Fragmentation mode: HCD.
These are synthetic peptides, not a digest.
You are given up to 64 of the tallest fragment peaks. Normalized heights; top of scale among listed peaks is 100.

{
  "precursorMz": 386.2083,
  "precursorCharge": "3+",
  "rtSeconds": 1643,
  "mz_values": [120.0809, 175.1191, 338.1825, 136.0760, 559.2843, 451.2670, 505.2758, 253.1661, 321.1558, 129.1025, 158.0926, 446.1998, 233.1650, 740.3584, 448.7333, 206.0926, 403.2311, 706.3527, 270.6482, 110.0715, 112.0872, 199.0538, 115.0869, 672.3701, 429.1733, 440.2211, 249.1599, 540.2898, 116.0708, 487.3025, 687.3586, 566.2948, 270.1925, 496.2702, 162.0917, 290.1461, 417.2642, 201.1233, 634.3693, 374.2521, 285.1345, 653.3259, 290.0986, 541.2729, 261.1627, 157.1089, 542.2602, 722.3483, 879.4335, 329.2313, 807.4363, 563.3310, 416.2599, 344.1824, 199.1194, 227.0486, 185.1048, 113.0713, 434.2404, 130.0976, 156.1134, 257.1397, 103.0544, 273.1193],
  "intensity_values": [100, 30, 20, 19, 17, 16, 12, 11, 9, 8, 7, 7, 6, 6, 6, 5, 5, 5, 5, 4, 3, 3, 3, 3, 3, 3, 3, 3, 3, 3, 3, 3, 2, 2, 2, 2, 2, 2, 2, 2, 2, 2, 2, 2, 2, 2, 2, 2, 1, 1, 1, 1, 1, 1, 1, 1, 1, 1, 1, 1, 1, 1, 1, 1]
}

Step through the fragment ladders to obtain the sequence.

From precursor m/z 386.2083 and charge 3+, the neutral mass comes to 1155.603 Da.

y fragments, read from the C-terminus, starting with one water and one proton (19.018):
y1 175.1191: +156.1013 = R
y2 338.1825: +163.0634 = Y
y3 451.2670: +113.0845 = L/I
y4 566.2948: +115.0278 = D
y5 653.3259: +87.0311 = S
y6 740.3584: +87.0325 = S
Gap between the last y ion and the whole peptide (MH+): 416.25 = an unread stretch

b fragments, read from the N-terminus, starting with one proton (1.007):
b2 261.1627: +260.1554 = a gap that fits F + L/I (order open)
b3 417.2642: +156.1015 = R
b ion 706.3527: +289.0885 = a gap that fits C(+57.02) + E (order open)
Spacing between the final b ion and MH+ minus water: 432.25 = an unread stretch

Sequence with mass gaps: [gap 260.1554]RSSDLYR. I and L are not distinguished.

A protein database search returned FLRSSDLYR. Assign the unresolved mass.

Gap 260.1554 -> FL (260.152)
Its calculated mass is 1155.604 Da, and the precursor gives 1155.603.

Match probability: 0.99
Labelled peaks: 120.0809 -> imm(F); 175.1191 -> y1; 338.1825 -> y2; 136.0760 -> imm(Y); 451.2670 -> y3; 505.2758 -> y8(2+); 321.1558 -> y2-NH3; 158.0926 -> y1-NH3; 446.1998 -> int. RSSD; 233.1650 -> a2; 740.3584 -> y6; 448.7333 -> y7(2+); 706.3527 -> b6; 112.0872 -> imm(R-NH3); 440.2211 -> y7-NH3(2+); 566.2948 -> y4; 270.1925 -> int. LR; 496.2702 -> y8-H2O(2+); 417.2642 -> b3; 653.3259 -> y5; 290.0986 -> int. SSD; 261.1627 -> b2; 157.1089 -> y1-H2O; 722.3483 -> y6-H2O; 879.4335 -> y7-NH3; 434.2404 -> y3-NH3